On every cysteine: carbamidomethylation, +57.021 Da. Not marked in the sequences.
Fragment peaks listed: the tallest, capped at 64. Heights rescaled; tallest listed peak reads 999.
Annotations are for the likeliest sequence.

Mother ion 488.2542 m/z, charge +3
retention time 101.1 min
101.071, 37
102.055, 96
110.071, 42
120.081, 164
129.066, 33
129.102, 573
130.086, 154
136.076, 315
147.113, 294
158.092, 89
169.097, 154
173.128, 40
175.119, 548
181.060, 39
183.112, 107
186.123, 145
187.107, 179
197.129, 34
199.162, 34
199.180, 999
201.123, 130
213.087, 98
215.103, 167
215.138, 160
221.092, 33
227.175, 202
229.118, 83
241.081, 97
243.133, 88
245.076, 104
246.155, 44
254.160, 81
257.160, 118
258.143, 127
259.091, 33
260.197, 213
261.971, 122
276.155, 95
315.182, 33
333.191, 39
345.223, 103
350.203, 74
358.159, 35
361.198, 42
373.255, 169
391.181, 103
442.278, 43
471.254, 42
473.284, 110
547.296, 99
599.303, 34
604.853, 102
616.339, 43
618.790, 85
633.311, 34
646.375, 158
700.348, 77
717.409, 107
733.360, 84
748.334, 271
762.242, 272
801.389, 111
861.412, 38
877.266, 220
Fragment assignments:
y1 175.119
y2 361.198
y4 599.303
y5 700.348
y6 801.389
y10 2+ 618.790
b2 227.175
y1-NH3 158.092
a2 199.180
imm. Q 101.071
imm. H 110.071
imm. Y 136.076
Matches:
1. LIYGSQTTTHWR - 0.99
Modifications: none; Formula: C66H99N19O19; Monoisotopic mass: 1461.7365 Da; Precursor mass error: +2.9 ppm; Explained intensity: 30%; Bonds covered: 6 of 11; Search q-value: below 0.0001

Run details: Organism(s): Trichoplax sp. H2. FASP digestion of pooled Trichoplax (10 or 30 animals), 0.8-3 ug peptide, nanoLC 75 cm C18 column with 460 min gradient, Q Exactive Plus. Experimental condition: material: whole animals. Proteins were proteolysed with trypsin. The experiment used HCD for fragmentation.